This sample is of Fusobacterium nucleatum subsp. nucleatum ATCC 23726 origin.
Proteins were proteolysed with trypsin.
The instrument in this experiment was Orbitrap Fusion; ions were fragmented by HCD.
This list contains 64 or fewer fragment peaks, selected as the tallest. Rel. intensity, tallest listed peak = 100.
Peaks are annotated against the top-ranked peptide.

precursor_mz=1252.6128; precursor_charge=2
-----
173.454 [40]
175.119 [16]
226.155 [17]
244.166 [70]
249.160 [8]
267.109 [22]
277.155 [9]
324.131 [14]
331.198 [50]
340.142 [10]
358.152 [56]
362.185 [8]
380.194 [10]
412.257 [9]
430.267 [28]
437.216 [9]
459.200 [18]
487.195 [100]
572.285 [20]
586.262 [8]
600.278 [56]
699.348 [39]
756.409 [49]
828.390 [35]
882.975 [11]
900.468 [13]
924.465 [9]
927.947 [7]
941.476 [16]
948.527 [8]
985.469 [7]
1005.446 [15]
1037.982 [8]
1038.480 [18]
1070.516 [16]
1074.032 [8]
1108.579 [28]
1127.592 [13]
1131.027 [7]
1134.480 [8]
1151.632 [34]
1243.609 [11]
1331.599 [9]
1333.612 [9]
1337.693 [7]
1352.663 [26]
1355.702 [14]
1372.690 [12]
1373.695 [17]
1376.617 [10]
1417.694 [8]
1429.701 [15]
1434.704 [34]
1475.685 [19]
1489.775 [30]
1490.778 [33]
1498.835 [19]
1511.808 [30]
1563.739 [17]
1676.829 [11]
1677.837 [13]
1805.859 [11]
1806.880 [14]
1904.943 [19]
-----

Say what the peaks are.
244.166 (y2); 331.198 (y3); 430.267 (y4); 1434.704 (y12); 1563.739 (y13); 1676.829 (y14); 1904.943 (y16); 1074.032 (y18(2+)); 358.152 (b3); 487.195 (b4); 600.278 (b5); 699.348 (b6); 828.390 (b7); 941.476 (b8); 1070.516 (b9); 1037.982 (b17(2+)); 1131.027 (b19(2+)); 226.155 (y2-H2O); 412.257 (y4-H2O); 340.142 (b3-H2O); 459.200 (a4); 572.285 (a5); 1243.609 (prec-H2O(2+)); 267.109 (internal-HE); 324.131 (internal-GHE); 362.185 (internal-HEI-H2O); 380.194 (internal-HEI); 437.216 (internal-GHEI); 1038.480 (b17(2+)+i); 1677.837 (y14+i)

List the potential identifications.
YGHEIVEIEPERVNYMDVSPK
Certainty: confident, 99%

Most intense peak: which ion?
Peak at m/z 487.195, assigned b4: the first 4 residues (YGHE), charge 1+.